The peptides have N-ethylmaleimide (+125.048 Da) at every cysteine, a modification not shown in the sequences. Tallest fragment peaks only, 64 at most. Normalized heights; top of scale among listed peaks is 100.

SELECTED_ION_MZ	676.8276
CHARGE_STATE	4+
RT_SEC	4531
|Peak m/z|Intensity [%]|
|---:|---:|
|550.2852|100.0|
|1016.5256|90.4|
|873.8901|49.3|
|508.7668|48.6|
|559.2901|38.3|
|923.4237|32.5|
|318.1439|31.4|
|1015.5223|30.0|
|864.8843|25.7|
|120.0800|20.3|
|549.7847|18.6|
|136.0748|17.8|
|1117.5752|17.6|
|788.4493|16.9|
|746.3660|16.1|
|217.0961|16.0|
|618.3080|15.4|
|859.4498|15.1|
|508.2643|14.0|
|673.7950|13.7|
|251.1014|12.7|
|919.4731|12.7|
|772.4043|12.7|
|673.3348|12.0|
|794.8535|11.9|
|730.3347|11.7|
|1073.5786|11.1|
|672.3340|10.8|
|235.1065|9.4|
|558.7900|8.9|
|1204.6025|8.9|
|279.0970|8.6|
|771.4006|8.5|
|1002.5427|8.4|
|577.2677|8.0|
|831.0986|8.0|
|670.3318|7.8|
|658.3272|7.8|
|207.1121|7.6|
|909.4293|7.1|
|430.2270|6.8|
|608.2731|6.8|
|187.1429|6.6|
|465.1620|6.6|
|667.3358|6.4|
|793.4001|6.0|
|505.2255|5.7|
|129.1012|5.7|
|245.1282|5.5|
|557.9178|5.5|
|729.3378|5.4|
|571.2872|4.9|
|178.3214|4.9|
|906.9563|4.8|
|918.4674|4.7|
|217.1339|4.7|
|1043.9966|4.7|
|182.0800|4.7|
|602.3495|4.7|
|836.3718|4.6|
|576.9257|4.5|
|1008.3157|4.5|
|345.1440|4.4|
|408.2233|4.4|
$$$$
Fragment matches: 505.23 = y4+, 618.31 = y5+, 746.37 = y6+, 859.45 = y7+, 430.23 = y7++, 558.79 = y10++, 608.27 = b10++, 673.80 = b11++, 730.33 = b12++, 794.85 = b13++, 873.89 = b15++, 923.42 = b16++, 1044.00 = b18++, 129.10 = y1-H2O+, 729.34 = y6-NH3+, 549.78 = y10-H2O++, 550.29 = y10-NH3++, 836.37 = b14-H2O++, 864.88 = b15-H2O++, 136.07 = imm Y
Proposed peptide: TREGNDLYHEMIETGVIQLENDK
Confidence: 99%
Monoisotopic mass: 2703.2810 Da
Mass error: +0.1 ppm
Matched intensity: 40%
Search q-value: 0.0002
Order not fixed by the main ion series: T1-E10, T14-G15, E20-K23

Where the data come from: Species listed for the study: Yarrowia lipolytica and Rhodotorula toruloides. Recorded for this sample: strain: IFO0880; material: cells; method: label-free data-dependent acquisition, Orbitrap Fusion Lumos. Proteins were subjected to digestion with trypsin. Note that fragmentation was by HCD.